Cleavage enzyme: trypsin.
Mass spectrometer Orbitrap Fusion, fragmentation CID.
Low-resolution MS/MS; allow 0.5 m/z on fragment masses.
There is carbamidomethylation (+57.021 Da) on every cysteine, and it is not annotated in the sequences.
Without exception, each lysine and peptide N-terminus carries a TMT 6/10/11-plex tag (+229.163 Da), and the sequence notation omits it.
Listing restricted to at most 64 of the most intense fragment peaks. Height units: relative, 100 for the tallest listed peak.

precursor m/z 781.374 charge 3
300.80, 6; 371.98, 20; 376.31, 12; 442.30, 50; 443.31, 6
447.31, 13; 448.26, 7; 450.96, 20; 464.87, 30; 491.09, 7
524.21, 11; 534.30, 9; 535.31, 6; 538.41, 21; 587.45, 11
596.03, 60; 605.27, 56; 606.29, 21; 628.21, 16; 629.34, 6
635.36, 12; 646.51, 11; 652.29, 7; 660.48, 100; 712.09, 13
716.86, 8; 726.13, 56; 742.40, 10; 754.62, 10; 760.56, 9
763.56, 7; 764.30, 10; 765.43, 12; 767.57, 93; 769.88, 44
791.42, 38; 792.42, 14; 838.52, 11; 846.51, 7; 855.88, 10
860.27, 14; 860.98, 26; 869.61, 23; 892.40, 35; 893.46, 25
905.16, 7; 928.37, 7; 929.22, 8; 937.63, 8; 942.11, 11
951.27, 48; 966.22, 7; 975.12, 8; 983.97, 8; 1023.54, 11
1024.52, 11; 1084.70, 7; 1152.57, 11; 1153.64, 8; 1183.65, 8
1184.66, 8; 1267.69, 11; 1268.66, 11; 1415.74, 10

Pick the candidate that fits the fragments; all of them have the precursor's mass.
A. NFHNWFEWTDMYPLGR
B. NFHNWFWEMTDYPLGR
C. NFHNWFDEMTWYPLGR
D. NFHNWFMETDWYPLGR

C, that is, NFHNWFDEMTWYPLGR. b and y ions that find a matching peak: 13 for A, 13 for B, 20 for C and 14 for D.

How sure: 0.99
Peaks accounted for:
mz,ion
442.30,y4
605.27,y5
791.42,y6
892.40,y7
1023.54,y8
1152.57,y9
491.09,b2
628.21,b3
742.40,b4
371.98,b4++
928.37,b5
464.87,b5++
538.41,b6++
596.03,b7++
660.48,b8++
726.13,b9++
869.61,b11++
951.27,b12++
1084.70,b15++
716.86,b9-H2O++
767.57,b10-H2O++
443.31,y4 isotope
606.29,y5 isotope
629.34,b3 isotope
792.42,y6 isotope
893.46,y7 isotope
1153.64,y9 isotope